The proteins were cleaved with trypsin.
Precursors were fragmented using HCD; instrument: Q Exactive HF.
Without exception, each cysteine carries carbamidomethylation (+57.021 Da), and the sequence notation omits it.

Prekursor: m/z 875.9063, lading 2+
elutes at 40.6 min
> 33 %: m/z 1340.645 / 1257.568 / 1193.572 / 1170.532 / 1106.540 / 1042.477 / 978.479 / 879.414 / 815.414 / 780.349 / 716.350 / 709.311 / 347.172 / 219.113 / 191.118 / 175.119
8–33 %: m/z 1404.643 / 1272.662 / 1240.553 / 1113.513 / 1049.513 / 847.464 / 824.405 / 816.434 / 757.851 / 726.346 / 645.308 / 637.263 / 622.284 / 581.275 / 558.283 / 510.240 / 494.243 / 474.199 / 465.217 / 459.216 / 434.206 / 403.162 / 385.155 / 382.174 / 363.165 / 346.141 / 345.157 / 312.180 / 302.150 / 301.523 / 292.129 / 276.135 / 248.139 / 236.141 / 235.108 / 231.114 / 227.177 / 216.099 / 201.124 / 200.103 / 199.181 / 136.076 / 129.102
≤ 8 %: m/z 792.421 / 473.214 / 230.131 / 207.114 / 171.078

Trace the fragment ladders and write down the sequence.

Precursor: m/z 875.9063; charge: 2+; neutral mass: 1749.798 Da.

y series, read from the C-terminus, starting from water plus a proton (19.018):
y1 175.119: +156.101 = R
y2 312.180: +137.061 = H
y3 459.216: +147.036 = M(+15.99)
y4 622.284: +163.068 = Y
y5 709.311: +87.027 = S
y6 780.349: +71.038 = A
y7 879.414: +99.065 = V
y8 1042.477: +163.063 = Y
y9 1113.513: +71.036 = A
y10 1170.532: +57.019 = G
y11 1257.568: +87.036 = S
y12 1404.643: +147.075 = F
Mass difference, last y ion to MH+: 346.16 = an open gap

b series | from N-terminus | start H+ (1.007):
b2 219.113: +218.106 = a mass that would fit A + F
b3 347.172: +128.059 = Q
b4 494.243: +147.071 = F
b5 581.275: +87.032 = S

Combined: [218.106]QFSGAYVASYM[Oxidation]HR. These steps give only the mass of each gap.

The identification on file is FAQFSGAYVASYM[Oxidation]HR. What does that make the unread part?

The gap of 218.106 is FA, calculated 218.106.
Calculated mass 1749.793 Da; observed 1749.798 Da.

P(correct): 99%
Explained peaks:
136.076,Y immonium
175.119,y1
191.118,a2
200.103,internal AQ
207.114,internal FS-CO
216.099,internal SGA
219.113,b2
235.108,internal FS
248.139,internal QF-CO
276.135,internal QF
292.129,internal FSG
312.180,y2
345.157,internal QFS-H2O
347.172,b3
363.165,internal QFS
434.206,internal AQFS
459.216,y3
494.243,b4
558.283,y4-CH4SO
581.275,b5
622.284,y4
645.308,y5-CH4SO
709.311,y5
716.350,y6-CH4SO
757.851,y13-H2O^2
780.349,y6
815.414,y7-CH4SO
879.414,y7
978.479,y8-CH4SO
1042.477,y8
1049.513,y9-CH4SO
1106.540,y10-CH4SO
1113.513,y9
1170.532,y10
1193.572,y11-CH4SO
1240.553,y11-NH3
1257.568,y11
1340.645,y12-CH4SO
1404.643,y12